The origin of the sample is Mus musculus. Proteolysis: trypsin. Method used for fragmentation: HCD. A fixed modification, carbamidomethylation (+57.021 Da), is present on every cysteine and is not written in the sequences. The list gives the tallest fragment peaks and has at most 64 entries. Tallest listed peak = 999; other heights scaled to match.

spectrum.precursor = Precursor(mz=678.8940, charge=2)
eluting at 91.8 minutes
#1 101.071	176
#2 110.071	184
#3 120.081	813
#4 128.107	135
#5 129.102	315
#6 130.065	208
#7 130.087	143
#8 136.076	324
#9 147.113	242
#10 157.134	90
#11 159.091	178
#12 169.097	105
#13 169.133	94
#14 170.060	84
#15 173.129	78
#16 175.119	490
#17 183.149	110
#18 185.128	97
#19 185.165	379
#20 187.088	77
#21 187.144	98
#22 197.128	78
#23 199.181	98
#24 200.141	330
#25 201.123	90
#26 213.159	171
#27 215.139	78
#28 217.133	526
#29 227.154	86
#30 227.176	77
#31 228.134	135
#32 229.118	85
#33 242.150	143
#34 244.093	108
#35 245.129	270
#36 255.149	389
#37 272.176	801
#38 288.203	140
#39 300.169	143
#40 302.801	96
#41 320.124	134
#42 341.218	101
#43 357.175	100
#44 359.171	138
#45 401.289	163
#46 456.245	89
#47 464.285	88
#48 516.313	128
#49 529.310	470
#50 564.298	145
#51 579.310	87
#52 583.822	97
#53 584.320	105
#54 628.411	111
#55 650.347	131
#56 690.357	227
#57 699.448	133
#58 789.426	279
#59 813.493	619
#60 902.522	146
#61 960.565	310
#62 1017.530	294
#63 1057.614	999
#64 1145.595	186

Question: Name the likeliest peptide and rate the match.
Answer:
  WLPFNANILLR (99%)

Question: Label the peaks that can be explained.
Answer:
175.119  y1
288.203  y2
401.289  y3
628.411  y5
699.448  y6
813.493  y7
960.565  y8
1057.614  y9
529.310  y9^2
300.169  b2
272.176  a2
341.218  int(NIL)
359.171  int(PFN)
120.081  imm F
159.091  imm W

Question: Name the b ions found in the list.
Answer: b2.

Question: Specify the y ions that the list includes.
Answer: y1, y2, y3, y5, y6, y7, y8 and y9.